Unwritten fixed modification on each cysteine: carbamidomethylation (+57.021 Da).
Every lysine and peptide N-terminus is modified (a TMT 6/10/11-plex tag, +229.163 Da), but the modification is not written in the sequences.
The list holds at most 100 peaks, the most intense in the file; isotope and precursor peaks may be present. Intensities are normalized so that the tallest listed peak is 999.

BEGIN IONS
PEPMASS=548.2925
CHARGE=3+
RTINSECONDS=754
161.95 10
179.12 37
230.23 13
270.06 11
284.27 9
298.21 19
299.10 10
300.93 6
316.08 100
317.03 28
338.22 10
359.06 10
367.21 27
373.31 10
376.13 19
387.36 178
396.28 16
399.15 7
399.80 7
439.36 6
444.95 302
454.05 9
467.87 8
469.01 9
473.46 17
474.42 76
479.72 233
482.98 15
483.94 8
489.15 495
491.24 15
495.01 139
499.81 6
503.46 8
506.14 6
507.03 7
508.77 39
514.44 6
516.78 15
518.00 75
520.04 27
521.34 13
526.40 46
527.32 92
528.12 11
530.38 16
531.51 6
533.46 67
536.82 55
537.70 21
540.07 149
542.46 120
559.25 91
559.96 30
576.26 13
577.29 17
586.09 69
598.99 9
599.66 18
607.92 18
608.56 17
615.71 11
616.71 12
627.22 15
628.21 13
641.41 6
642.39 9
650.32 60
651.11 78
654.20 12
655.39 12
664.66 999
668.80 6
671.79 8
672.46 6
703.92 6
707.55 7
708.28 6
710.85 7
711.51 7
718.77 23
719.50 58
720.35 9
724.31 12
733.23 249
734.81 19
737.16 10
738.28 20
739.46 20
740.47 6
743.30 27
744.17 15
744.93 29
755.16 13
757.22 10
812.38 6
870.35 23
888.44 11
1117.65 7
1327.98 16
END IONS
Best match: AKDDQTPLHC [0.99]
Mass error: +0.4 ppm
Backbone bonds with an ion: 6 of 9
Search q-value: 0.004
Neutral mass: 1641.856 Da
Stretches of unproven order: A1-D3, P7-L8
Fragment matches: y1 = 179.12 | y2 = 316.08 | y4 = 526.40 | y7 = 870.35 | b3++ = 387.36 | b4++ = 444.95 | b5++ = 508.77 | b6++ = 559.25 | b8++ = 664.66 | b9++ = 733.23 | b9+++ = 489.15 | y6-NH3 = 738.28 | parent-H2O+++ = 542.46

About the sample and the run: Species in the dataset: Homo sapiens and Mus musculus. Sorted reticulocytes lysed in urea, reduced/alkylated, chloroform-methanol precipitated, Trypsin/LysC digested, TMT labeled, pooled, basic pH reversed-phase fractionated (12 fractions), nanoLC on Accucore C18, Orbitrap Lumos/Ascend with FAIMS in SPS-MS3 mode. Recorded for this sample: material: sorted blood reticulocytes; method: TMT multiplexed, SPS-MS3 with FAIMS; fraction: BPRP fraction 12. Proteolysis: trypsin. Fragmentation: CID. Fragments were measured at unit resolution, so match them within 0.5 m/z.